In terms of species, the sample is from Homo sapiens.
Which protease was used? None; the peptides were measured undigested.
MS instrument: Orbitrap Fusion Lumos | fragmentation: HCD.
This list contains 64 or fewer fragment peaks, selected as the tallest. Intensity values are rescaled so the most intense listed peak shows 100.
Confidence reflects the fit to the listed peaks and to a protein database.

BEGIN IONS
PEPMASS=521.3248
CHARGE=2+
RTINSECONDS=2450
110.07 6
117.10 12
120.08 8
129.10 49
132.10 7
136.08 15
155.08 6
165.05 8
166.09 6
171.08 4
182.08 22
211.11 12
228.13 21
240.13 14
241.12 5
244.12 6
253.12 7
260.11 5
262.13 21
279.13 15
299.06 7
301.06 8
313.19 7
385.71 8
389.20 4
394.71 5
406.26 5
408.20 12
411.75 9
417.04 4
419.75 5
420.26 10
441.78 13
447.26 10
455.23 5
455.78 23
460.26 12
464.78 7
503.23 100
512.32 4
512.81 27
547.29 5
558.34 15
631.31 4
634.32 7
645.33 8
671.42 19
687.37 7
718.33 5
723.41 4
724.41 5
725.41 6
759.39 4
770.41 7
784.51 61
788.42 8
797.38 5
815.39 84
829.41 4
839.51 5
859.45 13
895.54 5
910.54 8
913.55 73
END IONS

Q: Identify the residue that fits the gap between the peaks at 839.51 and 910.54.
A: The step is 71.03; alanine (A) has residue mass 71.04 and matches it.

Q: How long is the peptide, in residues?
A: 9 residues in total.

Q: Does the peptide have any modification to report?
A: No modification to report.

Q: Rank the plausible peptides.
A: KELIRQAAL
Chance of being right: 0.99
Close rivals: -

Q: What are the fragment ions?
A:
- 913.55: y8
- 784.51: y7
- 512.81: precursor-NH3++
- 455.78: b8++
- 671.42: y6
- 558.34: y5
- 240.13: b2-H2O
- 447.26: b8-NH3++
- 420.26: b7++
- 411.75: b7-NH3++
- 910.54: b8
- 132.10: y1
- 839.51: b7
- 895.54: y8-H2O
- 241.12: b2-NH3
- 512.32: precursor-H2O++